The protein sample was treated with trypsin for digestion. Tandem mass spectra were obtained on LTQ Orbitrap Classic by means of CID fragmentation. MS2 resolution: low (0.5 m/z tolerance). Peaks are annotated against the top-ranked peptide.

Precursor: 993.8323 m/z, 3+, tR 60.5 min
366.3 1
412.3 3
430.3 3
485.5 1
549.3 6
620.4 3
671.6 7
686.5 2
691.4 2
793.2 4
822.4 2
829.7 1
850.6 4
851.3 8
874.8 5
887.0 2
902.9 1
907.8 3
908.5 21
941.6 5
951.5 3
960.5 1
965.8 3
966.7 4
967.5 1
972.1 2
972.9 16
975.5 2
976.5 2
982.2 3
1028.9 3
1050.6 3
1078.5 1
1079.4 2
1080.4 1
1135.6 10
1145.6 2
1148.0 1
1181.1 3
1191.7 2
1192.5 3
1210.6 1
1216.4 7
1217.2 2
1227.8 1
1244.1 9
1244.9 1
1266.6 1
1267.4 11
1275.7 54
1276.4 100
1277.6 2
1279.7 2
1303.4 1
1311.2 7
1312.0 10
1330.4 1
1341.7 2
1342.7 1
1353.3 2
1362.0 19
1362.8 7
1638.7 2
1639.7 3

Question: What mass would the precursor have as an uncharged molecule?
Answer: 2978.475 Da, from (m/z − 1.00728) × 3.

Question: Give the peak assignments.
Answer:
mz,ion
549.3,y5
620.4,y6
691.4,y7
822.4,y8
951.5,y9
1050.6,y10
793.2,y14^2
850.6,y15^2
1028.9,y18^2
1191.7,y21^2
1275.7,y23^2
1311.2,y24^2
874.8,y24^3
1362.0,y25^2
908.5,y25^3
430.3,b5
965.8,b18^2
1216.4,b23^2

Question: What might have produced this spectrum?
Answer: {"TGVTAPAINVIENDKDYKVEMAAPGM[+15.9949]TK": "98%"}

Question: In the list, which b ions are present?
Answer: b5, b18 and b23.

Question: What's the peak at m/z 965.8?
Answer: m/z 965.8 is b18^2: the first 18 residues (TGVTAPAINVIENDKDYK), charge 2+.

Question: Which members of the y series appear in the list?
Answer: y5, y6, y7, y8, y9, y10, y14, y15, y18, y21, y23, y24 and y25.

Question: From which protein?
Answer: Hsp20/alpha crystallin family protein (DW011_06320, A0A0P0FDI3), residues 27 to 54.